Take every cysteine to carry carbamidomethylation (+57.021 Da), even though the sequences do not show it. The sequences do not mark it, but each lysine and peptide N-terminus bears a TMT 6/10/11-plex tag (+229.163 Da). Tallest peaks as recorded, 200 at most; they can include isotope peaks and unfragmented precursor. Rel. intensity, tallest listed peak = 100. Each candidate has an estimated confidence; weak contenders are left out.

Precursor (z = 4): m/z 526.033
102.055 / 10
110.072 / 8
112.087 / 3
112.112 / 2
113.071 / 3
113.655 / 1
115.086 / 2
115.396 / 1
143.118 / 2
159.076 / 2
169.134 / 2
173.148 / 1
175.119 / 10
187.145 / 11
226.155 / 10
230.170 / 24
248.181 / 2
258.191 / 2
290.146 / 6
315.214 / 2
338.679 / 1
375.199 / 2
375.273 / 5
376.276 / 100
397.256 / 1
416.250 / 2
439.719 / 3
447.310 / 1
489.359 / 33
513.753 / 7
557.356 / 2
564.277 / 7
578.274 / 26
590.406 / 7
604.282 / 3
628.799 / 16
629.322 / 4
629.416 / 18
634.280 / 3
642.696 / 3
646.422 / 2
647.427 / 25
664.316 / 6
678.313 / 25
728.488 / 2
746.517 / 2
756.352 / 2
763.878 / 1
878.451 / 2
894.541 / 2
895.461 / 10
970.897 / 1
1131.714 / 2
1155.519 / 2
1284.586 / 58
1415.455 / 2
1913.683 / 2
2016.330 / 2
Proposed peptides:
1) ERHNEMEEAVGTIK | high
Elemental formula: C83[13C]8H151N23[15N]2O29S
Calculated mass: 2100.1039 Da
Explained intensity: 75%
Cleavages seen: 9 of 13
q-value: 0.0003
Protein: Serine/threonine-protein kinase MRCK beta (CDC42BPB, Q9Y5S2)
Protein's organism: Homo sapiens
Neutral mass: 2100.103 Da
What each peak is: immonium E 102.055, immonium H 110.072, immonium R-NH3 112.087, int. GT 159.076, whole tag 230.170, y4-H2O++ 315.214, b4-NH3++ 375.199, y1 376.276, b5-NH3++ 439.719, y2 489.359, b6++ 513.753, b7++ 578.274, y3 590.406, y4-H2O 629.416, b8-NH3++ 634.280, y4 647.427, b9++ 678.313, y5-H2O 728.488, b11++ 756.352, b5 895.461, b8 1284.586

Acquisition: The origin of the sample is Homo sapiens. Experimental condition: material: lysate mix of HEK293, K-562, HepG2 cells and placenta; method: kinobeads pull-down, TMT labelled. Protease used: trypsin.